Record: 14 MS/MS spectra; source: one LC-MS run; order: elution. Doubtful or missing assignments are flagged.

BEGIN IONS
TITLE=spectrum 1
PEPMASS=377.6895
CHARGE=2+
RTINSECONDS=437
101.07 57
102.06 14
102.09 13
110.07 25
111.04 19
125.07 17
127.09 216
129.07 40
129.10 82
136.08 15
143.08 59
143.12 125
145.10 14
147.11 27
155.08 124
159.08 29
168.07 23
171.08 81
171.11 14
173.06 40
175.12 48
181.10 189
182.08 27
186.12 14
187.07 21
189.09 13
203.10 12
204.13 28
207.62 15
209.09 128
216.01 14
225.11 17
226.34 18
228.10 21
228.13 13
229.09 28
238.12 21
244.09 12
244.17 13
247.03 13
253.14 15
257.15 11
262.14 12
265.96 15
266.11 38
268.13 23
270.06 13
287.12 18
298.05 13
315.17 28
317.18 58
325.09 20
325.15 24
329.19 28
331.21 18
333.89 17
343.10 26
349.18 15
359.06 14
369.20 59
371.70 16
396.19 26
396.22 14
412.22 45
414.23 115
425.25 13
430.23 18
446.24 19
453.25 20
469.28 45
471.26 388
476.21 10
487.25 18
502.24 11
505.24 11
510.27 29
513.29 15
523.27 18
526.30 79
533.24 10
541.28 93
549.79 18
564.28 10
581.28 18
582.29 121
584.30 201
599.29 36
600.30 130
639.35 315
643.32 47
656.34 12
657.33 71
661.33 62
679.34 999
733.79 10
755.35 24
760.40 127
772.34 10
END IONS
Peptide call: GP(ox)P(ox)GPP(ox)GK 0.20 / GPP(ox)GP(ox)P(ox)GK 0.20
Annotation for the leading candidate:
- y1, 147.11
- y2, 204.13
- y3, 317.18
- y4, 414.23
- y4^2, 207.62
- y5, 471.26
- y6, 584.30
- y7^2, 349.18
- b2, 171.08
- y1-18, 129.10
- y2-18, 186.12
- y4-18, 396.22
- b3-18, 266.11
- b6-18, 533.24
- a2, 143.08

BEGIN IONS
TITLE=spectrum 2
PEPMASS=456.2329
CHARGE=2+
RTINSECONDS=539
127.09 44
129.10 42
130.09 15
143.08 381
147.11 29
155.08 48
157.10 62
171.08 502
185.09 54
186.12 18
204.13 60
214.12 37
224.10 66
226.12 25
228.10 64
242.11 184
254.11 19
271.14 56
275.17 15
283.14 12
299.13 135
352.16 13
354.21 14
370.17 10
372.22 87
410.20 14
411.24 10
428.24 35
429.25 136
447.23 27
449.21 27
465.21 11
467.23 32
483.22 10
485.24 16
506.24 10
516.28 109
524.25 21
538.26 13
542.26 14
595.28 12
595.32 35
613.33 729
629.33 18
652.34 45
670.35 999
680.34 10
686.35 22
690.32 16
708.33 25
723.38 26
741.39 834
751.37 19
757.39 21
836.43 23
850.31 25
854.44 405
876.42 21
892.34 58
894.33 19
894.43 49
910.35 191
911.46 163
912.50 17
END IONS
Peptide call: GP(ox)AGPSGPAGK 0.75
Annotation:
- y1, 147.11
- y2, 204.13
- y3, 275.17
- y4, 372.22
- y5, 429.25
- y6, 516.28
- y7, 613.33
- y8, 670.35
- y9, 741.39
- y10, 854.44
- b2, 171.08
- b3, 242.11
- b4, 299.13
- b6, 483.22
- b9, 708.33
- y1-18, 129.10
- y1-17, 130.09
- y2-18, 186.12
- y4-18, 354.21
- y7-18, 595.32
- y8-18, 652.34
- y9-18, 723.38
- y10-18, 836.43
- b3-18, 224.10
- b6-18, 465.21
- b9-18, 690.32
- a2, 143.08
- a3, 214.12
- a4, 271.14
- a9, 680.34
- precursor-18^2, 447.23
- precursor, 911.46
- int GP-28, 127.09
- int GP, 155.08
- int P(ox)A-28, 157.10
- int P(ox)A, 185.09
- int AGP, 226.12
- int GPAG, 283.14
- int PSGPA, 410.20
- int PSGPAG, 467.23

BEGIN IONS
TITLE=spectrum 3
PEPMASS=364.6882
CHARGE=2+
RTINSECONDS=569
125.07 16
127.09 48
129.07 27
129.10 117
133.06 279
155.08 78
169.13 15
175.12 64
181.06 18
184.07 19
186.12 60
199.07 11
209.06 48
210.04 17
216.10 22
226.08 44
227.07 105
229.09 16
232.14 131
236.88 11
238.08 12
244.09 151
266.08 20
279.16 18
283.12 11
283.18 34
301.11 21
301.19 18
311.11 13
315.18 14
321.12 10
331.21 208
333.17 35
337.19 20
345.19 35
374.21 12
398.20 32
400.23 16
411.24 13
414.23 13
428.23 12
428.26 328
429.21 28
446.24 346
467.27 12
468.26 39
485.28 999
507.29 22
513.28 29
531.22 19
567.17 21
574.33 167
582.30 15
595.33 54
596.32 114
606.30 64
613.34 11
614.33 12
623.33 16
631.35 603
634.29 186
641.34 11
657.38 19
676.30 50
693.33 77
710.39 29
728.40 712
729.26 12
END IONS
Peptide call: DQGPVGR 0.99
Modifications: none | Share of listed intensity explained: 38% | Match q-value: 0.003 | Specificity: one end was not made by the enzyme | Order not shown by the fragments: none
Annotation:
- y1, 175.12
- y2, 232.14
- y3, 331.21
- y4, 428.26
- y5, 485.28
- y6, 613.34
- b2, 244.09
- b3, 301.11
- y4-17, 411.24
- y5-17, 468.26
- y6-17, 596.32
- b2-18, 226.08
- b2-17, 227.07
- a2, 216.10

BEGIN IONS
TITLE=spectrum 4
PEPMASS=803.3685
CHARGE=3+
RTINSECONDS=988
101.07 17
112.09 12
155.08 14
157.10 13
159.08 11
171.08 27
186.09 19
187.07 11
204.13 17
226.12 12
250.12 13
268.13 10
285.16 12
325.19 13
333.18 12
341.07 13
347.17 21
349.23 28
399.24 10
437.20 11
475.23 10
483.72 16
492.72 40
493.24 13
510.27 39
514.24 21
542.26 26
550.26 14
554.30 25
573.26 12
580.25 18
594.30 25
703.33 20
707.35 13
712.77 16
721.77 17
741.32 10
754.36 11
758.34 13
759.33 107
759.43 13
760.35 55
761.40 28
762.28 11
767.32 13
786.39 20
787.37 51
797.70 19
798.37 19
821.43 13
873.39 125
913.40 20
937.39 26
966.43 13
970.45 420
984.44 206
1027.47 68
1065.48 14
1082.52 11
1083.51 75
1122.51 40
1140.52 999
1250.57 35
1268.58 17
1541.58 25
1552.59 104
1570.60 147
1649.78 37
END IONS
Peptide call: GESGNKGEPGAVGQP(ox)GPP(ox)GPSGEEGK 0.75
Annotation:
- y2, 204.13
- y3, 333.18
- y7, 703.33
- y8, 760.35
- y9, 873.39
- y9^2, 437.20
- y10, 970.45
- y11, 1027.47
- y11^2, 514.24
- y18, 1649.78
- b2, 187.07
- b6, 573.26
- b8, 759.33
- b10, 913.40
- b11, 984.44
- b11^2, 492.72
- b12, 1083.51
- b12^2, 542.26
- b13, 1140.52
- b14, 1268.58
- b8-18, 741.32
- b11-18, 966.43
- b11-18^2, 483.72
- b14-18, 1250.57
- a2, 159.08
- precursor-17^3, 797.70
- int PG, 155.08
- int VG, 157.10
- int P(ox)G, 171.08
- int GQ, 186.09
- int PGA, 226.12
- int P(ox)GP, 268.13
- int VGQ, 285.16
- int PGAV, 325.19
- int PGAVGQ, 510.27
- imm. Q, 101.07

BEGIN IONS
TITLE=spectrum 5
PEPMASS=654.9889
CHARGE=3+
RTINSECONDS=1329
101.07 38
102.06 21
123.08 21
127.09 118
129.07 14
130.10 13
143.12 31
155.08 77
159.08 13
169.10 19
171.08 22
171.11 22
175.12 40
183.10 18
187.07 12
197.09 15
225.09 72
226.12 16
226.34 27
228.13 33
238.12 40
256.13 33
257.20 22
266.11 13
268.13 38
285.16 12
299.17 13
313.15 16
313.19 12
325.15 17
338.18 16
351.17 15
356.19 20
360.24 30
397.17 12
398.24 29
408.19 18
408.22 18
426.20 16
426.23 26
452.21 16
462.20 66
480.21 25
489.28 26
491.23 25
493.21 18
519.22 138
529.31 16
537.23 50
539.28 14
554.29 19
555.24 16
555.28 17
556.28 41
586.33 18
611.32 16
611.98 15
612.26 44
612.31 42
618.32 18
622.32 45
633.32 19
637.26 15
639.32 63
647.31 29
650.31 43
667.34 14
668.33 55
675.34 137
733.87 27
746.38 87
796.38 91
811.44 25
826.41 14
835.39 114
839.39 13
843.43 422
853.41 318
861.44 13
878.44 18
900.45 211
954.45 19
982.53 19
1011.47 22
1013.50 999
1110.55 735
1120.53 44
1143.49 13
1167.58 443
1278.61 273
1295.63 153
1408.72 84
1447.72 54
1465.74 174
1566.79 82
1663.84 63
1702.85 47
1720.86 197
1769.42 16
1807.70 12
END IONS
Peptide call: GEPGAVGQPGPPGPSGEEGKR as its M+3 isotope 0.50 / GEPGAVGQ(deam)PGPPGPSGEEGKR as its M+2 isotope 0.25 / GEPGAVGPQGPPGPSGEEGKR as its M+3 isotope 0.05
Annotation for the leading candidate:
- y1, 175.12
- y3, 360.24
- y4, 489.28
- y5, 618.32
- y6, 675.34
- y6^2, 338.18
- y10, 1013.50
- y11, 1110.55
- y12, 1167.58
- b2, 187.07
- y19-18^2, 878.44
- b3-18, 266.11
- a2, 159.08
- a3, 256.13
- int PGA, 226.12
- int GAV, 228.13
- int VGQ, 285.16
- int AVGQ, 356.19
- imm. Q, 101.07
- imm. E, 102.06

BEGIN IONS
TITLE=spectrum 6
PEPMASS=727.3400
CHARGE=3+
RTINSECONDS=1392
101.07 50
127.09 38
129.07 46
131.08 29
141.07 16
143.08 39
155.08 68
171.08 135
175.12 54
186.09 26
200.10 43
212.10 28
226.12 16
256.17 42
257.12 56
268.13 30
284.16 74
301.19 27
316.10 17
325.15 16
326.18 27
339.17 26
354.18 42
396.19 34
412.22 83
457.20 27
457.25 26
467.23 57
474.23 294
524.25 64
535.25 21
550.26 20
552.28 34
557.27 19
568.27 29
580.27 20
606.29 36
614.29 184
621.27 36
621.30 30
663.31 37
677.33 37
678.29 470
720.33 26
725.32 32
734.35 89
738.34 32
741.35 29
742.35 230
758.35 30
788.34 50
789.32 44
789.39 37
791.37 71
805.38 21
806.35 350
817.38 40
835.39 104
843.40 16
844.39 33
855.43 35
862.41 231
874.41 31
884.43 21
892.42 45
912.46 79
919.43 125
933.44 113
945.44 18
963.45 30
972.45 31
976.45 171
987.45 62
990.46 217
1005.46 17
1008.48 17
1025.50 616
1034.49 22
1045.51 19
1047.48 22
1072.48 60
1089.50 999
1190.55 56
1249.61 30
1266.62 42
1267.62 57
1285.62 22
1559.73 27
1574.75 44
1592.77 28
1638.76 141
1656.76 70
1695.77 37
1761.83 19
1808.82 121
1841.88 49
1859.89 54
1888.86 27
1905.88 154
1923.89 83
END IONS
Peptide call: GAAGPP(ox)GPPGSAGTP(ox)GLQGM(ox)P(ox)GER 0.70
Annotation:
- y1, 175.12
- y4, 474.23
- y5, 621.27
- y6, 678.29
- y7, 806.35
- y8, 919.43
- y9, 976.45
- y10, 1089.50
- y11, 1190.55
- y17, 1656.76
- y20, 1923.89
- b2, 129.07
- b3, 200.10
- b4, 257.12
- b5, 354.18
- b6, 467.23
- b7, 524.25
- b8, 621.30
- b11, 862.41
- b12, 933.44
- b13, 990.46
- b19, 1559.73
- y4-17, 457.20
- y5-64, 557.27
- y6-64, 614.29
- y7-64, 742.35
- y7-18, 788.34
- y7-17, 789.32
- y8-64, 855.43
- y9-64, 912.46
- y10-64, 1025.50
- y10-17, 1072.48
- y17-64, 1592.77
- y17-18, 1638.76
- y18-18, 1695.77
- y19-18, 1808.82
- y20-64, 1859.89
- y20-18, 1905.88
- b11-18, 844.39
- b13-18, 972.45
- a2, 101.07
- a5, 326.18
- int GP-28, 127.09
- int AA, 143.08
- int GP, 155.08
- int P(ox)G, 171.08
- int QG, 186.09
- int AGP, 226.12
- int GPP(ox), 268.13
- int P(ox)GL, 284.16
- int GPP(ox)G, 325.15
- int AGPP(ox), 339.17
- int P(ox)GLQ, 412.22

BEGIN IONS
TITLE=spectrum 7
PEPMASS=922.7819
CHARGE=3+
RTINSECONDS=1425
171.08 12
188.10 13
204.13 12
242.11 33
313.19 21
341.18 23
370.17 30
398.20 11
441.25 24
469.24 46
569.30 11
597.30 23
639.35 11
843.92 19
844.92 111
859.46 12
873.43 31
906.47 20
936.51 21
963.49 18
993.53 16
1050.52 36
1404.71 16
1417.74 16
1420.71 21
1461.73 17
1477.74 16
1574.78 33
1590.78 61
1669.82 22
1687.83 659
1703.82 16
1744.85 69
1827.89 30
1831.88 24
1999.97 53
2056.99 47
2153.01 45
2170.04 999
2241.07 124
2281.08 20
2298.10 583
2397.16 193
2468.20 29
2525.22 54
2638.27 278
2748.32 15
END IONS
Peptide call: GAP(ox)GAVGAP(ox)GPAGANGDRGEAGPAGPAGPAGPR 0.40
Annotation:
- y16, 1417.74
- y19, 1703.82
- y21, 1831.88
- y23, 1999.97
- y24, 2056.99
- y25, 2170.04
- y26, 2241.07
- y27, 2298.10
- y28, 2397.16
- y29, 2468.20
- y30, 2525.22
- y31, 2638.27
- b3, 242.11
- b5, 370.17
- b6, 469.24
- b8, 597.30
- y25-17, 2153.01
- y27-17, 2281.08
- a6, 441.25
- a8, 569.30
- int P(ox)G, 171.08
- int P(ox)GAV, 341.18
- int P(ox)GAVG, 398.20

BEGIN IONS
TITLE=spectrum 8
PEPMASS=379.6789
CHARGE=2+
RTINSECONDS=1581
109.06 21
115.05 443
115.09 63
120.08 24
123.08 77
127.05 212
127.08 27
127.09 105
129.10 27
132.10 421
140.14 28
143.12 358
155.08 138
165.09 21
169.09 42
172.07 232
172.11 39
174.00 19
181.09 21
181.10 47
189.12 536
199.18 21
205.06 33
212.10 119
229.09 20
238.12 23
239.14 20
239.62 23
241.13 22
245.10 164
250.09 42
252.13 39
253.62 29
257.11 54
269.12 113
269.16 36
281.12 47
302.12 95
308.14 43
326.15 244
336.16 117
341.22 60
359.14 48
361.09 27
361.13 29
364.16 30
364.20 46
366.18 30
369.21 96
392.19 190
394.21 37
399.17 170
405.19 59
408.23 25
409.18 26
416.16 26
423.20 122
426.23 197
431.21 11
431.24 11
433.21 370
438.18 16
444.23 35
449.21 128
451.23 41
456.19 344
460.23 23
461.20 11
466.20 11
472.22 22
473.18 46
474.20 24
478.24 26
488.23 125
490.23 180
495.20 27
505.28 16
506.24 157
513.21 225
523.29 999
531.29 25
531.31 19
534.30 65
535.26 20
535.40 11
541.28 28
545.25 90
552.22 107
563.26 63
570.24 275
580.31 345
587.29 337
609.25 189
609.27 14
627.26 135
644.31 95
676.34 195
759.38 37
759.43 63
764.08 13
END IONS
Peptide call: GGGPGPM(ox)GL 0.98
Modifications: oxidation on M7 | Share of listed intensity explained: 65% | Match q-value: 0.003 | Specificity: one end was not made by the enzyme | Order not shown by the fragments: none
Annotation:
- y1, 132.10
- y2, 189.12
- y3, 336.16
- y4, 433.21
- y5, 490.23
- y6, 587.29
- y7, 644.31
- b2, 115.05
- b3, 172.07
- b4, 269.12
- b5, 326.15
- b6, 423.20
- b7, 570.24
- b8, 627.26
- y4-64, 369.21
- y5-64, 426.23
- y6-64, 523.29
- y7-64, 580.31
- b5-18, 308.14
- b6-18, 405.19
- b7-64, 506.24
- b7-18, 552.22
- b8-64, 563.26
- b8-18, 609.25
- a4, 241.13
- int GGP, 212.10
- int PGP, 252.13
- int GPM(ox), 302.12
- int GPM(ox)G, 359.14
- int PGPM(ox), 399.17
- int PGPM(ox)G, 456.19

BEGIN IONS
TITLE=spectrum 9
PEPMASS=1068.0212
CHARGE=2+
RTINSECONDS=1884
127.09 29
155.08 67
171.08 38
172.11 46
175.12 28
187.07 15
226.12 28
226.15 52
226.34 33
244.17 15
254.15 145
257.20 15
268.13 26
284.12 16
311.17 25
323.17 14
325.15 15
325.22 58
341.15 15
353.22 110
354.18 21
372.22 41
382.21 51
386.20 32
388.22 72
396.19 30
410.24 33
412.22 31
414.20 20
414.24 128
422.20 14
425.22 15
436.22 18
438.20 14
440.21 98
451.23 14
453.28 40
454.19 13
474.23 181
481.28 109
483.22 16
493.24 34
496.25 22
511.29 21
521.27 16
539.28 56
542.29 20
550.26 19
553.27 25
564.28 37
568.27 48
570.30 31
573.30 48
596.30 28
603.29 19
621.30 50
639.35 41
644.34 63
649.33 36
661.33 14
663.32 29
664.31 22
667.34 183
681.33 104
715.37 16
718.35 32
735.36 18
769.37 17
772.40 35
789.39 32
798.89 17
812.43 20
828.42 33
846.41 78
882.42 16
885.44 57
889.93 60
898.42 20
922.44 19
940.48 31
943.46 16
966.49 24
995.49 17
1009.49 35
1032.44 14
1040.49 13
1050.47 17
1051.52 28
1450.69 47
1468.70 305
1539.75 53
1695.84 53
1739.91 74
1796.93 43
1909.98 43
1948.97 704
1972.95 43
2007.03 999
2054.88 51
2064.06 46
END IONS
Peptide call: GEPGVVGAP(ox)GTAGPSGPSGLP(ox)GER 0.70
Annotation:
- y1, 175.12
- y4, 474.23
- y6, 644.34
- y8, 828.42
- y9, 885.44
- y16, 1468.70
- y17, 1539.75
- y18^2, 798.89
- y19, 1695.84
- y22, 1948.97
- b2, 187.07
- b3, 284.12
- b4, 341.15
- b5, 440.21
- b6, 539.28
- b7, 596.30
- b8, 667.34
- b12, 1009.49
- y11-18, 1051.52
- y16-18, 1450.69
- y22-17^2, 966.49
- b5-18, 422.20
- b6-18, 521.27
- b8-18, 649.33
- a5, 412.22
- a6, 511.29
- a8, 639.35
- int AGP, 226.12
- int PGV, 254.15
- int PGVV, 353.22
- int PGVVG, 410.24
- int PGVVGA, 481.28
- int PSGPSG, 483.22

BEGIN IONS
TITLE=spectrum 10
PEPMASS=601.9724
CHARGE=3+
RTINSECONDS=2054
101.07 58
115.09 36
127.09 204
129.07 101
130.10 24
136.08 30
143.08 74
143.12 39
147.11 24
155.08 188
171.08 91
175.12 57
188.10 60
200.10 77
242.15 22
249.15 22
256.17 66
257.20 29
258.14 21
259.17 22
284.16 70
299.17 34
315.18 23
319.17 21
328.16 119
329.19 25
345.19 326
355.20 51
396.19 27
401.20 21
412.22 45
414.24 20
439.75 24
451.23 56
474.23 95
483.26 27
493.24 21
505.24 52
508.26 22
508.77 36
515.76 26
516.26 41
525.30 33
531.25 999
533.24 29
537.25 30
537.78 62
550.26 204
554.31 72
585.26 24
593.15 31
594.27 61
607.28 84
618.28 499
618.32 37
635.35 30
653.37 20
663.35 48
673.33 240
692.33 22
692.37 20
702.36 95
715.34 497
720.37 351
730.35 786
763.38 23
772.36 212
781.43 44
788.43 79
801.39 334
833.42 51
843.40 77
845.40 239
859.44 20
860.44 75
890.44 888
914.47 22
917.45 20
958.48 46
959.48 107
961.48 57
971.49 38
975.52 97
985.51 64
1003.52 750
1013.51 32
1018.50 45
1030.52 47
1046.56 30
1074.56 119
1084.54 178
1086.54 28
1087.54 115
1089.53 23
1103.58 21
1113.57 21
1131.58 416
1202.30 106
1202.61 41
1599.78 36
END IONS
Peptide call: GPP(ox)GPQGLP(ox)GLAGAAGEP(ox)GR 0.65
Annotation:
- y1, 175.12
- y3, 345.19
- y4, 474.23
- y5, 531.25
- y7, 673.33
- y8, 730.35
- y9, 801.39
- y9^2, 401.20
- y10, 914.47
- y11, 971.49
- y12, 1084.54
- b2, 155.08
- b6, 550.26
- b7, 607.28
- b8, 720.37
- b9, 833.42
- b10, 890.44
- b11, 1003.52
- b12, 1074.56
- b13, 1131.58
- b14, 1202.61
- y3-17, 328.16
- y6-17, 585.26
- b6-17, 533.24
- b8-18, 702.36
- b11-18, 985.51
- b13-18, 1113.57
- a2, 127.09
- a8, 692.37
- a11, 975.52
- a12, 1046.56
- a13, 1103.58
- int AA-28, 115.09
- int AG, 129.07
- int AA, 143.08
- int P(ox)G, 171.08
- int AGA, 200.10
- int GLA, 242.15
- int GLP(ox), 284.16
- int QGL, 299.17
- int P(ox)GLA, 355.20
- int P(ox)GPQ, 396.19
- int QGLP(ox), 412.22
- int P(ox)GLAGA, 483.26
- int PP(ox)GPQ, 493.24
- imm. Q, 101.07

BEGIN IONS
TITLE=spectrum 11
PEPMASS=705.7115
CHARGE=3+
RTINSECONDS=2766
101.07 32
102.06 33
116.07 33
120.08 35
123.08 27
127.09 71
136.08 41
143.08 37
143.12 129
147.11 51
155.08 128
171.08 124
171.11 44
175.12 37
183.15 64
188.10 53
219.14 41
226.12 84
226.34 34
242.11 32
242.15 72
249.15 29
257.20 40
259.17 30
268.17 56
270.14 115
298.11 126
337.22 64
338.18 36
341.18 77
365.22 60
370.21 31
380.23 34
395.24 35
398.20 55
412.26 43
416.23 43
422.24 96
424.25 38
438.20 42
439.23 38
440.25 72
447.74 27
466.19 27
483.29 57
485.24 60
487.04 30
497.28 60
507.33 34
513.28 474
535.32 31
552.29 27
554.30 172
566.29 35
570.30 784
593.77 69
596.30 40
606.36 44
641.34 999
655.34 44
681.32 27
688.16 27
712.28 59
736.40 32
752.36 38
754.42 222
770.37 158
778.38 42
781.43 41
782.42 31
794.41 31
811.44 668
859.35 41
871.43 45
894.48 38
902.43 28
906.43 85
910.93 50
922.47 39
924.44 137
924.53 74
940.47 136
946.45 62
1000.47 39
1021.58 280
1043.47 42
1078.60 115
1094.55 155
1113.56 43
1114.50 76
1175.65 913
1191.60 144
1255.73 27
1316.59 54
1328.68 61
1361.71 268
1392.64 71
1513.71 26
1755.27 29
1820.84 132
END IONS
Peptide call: GLP(ox)GVAGSVGEPGPLGIAGPP(ox)GAR 0.65
Annotation:
- y1, 175.12
- y4, 416.23
- y5, 513.28
- y6, 570.30
- y7, 641.34
- y10, 924.53
- y11, 1021.58
- y12, 1078.60
- y13, 1175.65
- b2, 171.11
- b4, 341.18
- b5, 440.25
- b8, 655.34
- b11, 940.47
- b13, 1094.55
- b14, 1191.60
- b16, 1361.71
- b5-18, 422.24
- b9-18, 736.40
- b11-18, 922.47
- a2, 143.12
- a5, 412.26
- int PG-28, 127.09
- int P(ox)G-28, 143.08
- int PG, 155.08
- int P(ox)G, 171.08
- int AGP, 226.12
- int P(ox)GA, 242.11
- int GIA, 242.15
- int GPL, 268.17
- int P(ox)GV, 270.14
- int PGPL, 365.22
- int P(ox)GVAG, 398.20
- int P(ox)GVAGS, 485.24
- int PGPLGI, 535.32
- imm. E, 102.06

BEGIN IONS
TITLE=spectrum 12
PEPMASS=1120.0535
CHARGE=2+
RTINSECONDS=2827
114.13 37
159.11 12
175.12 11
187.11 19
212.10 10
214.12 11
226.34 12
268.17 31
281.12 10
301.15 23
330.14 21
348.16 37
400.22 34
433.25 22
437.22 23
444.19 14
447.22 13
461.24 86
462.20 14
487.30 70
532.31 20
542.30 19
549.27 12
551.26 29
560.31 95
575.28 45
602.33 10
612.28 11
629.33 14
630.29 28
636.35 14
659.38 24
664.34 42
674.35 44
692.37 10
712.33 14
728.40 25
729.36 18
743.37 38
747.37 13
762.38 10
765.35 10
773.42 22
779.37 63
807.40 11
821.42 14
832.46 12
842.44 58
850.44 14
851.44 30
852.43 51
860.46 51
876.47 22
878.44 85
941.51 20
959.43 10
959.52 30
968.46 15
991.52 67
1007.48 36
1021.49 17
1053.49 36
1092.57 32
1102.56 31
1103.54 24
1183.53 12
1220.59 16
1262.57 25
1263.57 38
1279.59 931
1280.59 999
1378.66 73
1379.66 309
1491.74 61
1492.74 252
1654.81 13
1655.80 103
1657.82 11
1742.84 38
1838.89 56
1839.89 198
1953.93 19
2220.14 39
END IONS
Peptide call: VSVNPSYLVPESDYSN(deam)NVVR 0.95
Modifications: deamidation on N16 | Share of listed intensity explained: 55% | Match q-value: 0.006 | Order not shown by the fragments: V1-S2, E11-D13, Y14-S15, N17-V19
Annotation:
- y1, 175.12
- y4, 487.30
- y5, 602.33
- y7, 852.43
- y10, 1183.53
- y11, 1280.59
- y12, 1379.66
- y13, 1492.74
- y14, 1655.80
- y15, 1742.84
- y16, 1839.89
- y17, 1953.93
- b2, 187.11
- b4, 400.22
- b7, 747.37
- b8, 860.46
- b9, 959.52
- y11-18, 1262.57
- y11-17, 1263.57
- y17-18^2, 968.46
- b3-18, 268.17
- b7-18, 729.36
- b8-18, 842.44
- b9-18, 941.51
- a2, 159.11
- a8, 832.46
- int NP, 212.10
- int VN, 214.12
- int SVN, 301.15
- int PSY-18, 330.14
- int PSY, 348.16
- int PSYL, 461.24
- int NPSY, 462.20
- int PSYLV, 560.31

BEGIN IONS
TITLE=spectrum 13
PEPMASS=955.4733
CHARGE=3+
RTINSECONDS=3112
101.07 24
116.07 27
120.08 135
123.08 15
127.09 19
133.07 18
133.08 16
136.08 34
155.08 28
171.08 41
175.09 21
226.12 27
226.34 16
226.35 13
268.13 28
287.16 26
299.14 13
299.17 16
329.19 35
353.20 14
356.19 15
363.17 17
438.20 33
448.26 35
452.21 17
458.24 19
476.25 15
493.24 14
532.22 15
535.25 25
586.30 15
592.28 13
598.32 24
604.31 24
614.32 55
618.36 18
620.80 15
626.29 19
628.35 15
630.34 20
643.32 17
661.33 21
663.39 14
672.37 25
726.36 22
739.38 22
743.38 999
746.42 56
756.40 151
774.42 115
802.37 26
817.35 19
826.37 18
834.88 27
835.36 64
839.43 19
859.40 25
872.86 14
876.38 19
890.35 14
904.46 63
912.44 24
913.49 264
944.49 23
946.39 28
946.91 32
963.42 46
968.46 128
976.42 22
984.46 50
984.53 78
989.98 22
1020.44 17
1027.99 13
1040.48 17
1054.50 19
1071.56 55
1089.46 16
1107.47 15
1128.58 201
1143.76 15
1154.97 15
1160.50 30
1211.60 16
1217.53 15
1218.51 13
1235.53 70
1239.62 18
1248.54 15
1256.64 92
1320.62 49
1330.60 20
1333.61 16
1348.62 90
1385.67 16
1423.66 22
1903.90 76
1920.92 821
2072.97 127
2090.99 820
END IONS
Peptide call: GFTGLQGLP(ox)GPP(ox)GPNGEQGSAGIP(ox)GPFGPR 0.70
Annotation:
- y3, 329.19
- y5^2, 287.16
- y6, 630.34
- y7, 743.38
- y9, 913.49
- y10, 984.53
- y11, 1071.56
- y12, 1128.58
- y13, 1256.64
- y14, 1385.67
- y19^2, 912.44
- y20, 1920.92
- y22, 2090.99
- b4, 363.17
- b5, 476.25
- b6, 604.31
- b7, 661.33
- b8, 774.42
- b10, 944.49
- b13, 1211.60
- y7-17, 726.36
- y13-17, 1239.62
- y20-17, 1903.90
- y22-18, 2072.97
- b5-18, 458.24
- b6-18, 586.30
- b7-18, 643.32
- b8-18, 756.40
- a5, 448.26
- a8, 746.42
- int GP-28, 127.09
- int GP, 155.08
- int P(ox)G, 171.08
- int P(ox)GP, 268.13
- int GLQ, 299.17
- int GLQG, 356.19
- int P(ox)GPP(ox)G, 438.20
- int P(ox)GPP(ox)GP, 535.25
- imm. Q, 101.07
- imm. F, 120.08

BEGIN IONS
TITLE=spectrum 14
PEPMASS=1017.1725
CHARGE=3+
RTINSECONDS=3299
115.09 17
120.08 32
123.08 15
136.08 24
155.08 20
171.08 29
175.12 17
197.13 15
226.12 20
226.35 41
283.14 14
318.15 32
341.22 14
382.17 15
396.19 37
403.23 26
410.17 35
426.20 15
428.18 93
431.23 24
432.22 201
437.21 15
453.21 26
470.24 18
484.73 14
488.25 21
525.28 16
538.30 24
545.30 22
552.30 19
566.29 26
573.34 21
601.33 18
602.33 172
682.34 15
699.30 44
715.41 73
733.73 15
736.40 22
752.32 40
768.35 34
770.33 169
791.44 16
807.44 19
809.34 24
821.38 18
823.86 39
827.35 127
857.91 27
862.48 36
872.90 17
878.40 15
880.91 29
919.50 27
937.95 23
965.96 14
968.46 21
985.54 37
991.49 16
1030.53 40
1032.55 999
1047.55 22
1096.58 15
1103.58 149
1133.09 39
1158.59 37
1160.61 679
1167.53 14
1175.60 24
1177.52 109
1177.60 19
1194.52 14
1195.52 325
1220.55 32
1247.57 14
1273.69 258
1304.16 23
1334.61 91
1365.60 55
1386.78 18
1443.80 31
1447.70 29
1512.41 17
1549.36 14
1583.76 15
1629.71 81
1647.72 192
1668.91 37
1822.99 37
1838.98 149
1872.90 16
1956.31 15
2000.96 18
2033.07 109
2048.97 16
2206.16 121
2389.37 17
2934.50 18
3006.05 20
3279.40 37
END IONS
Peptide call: GPSGEP(ox)GTAGPP(ox)GTP(ox)GP(ox)QGLLGAP(ox)GFLGLP(ox)GSR 0.65
Annotation:
- y1, 175.12
- y4, 432.22
- y5, 545.30
- y6, 602.33
- y7, 715.41
- y8, 862.48
- y9, 919.50
- y10, 1032.55
- y11, 1103.58
- y11^2, 552.30
- y12, 1160.61
- y13, 1273.69
- y14, 1386.78
- y15, 1443.80
- b2, 155.08
- b5, 428.18
- b8, 699.30
- b9, 770.33
- b10, 827.35
- b14, 1195.52
- b16, 1365.60
- b5-18, 410.17
- b9-18, 752.32
- b10-18, 809.34
- b14-18, 1177.52
- a14, 1167.53
- int P(ox)G, 171.08
- int AGP, 226.12
- int P(ox)GF, 318.15
- int GLLG, 341.22
- int P(ox)GFL, 431.23
- int P(ox)GFLG, 488.25
- int P(ox)GFLGL, 601.33
- imm. F, 120.08

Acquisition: Palaeoproteomic (ZooMS and shotgun LC-MS/MS) study of the Pleistocene faunal assemblage from a cave on the Tibetan Plateau, used to identify animal taxa and a hominin rib and to study Denisovan subsistence. Modern reference bones of mammal species living in or around the Tibetan Plateau were analysed by LC-MS/MS to build a collagen peptide reference database for taxonomic identification. Conditions of this sample: material: bone; setting: modern reference specimen. Proteins were proteolysed with trypsin. Acquired on Orbitrap Exploris 480.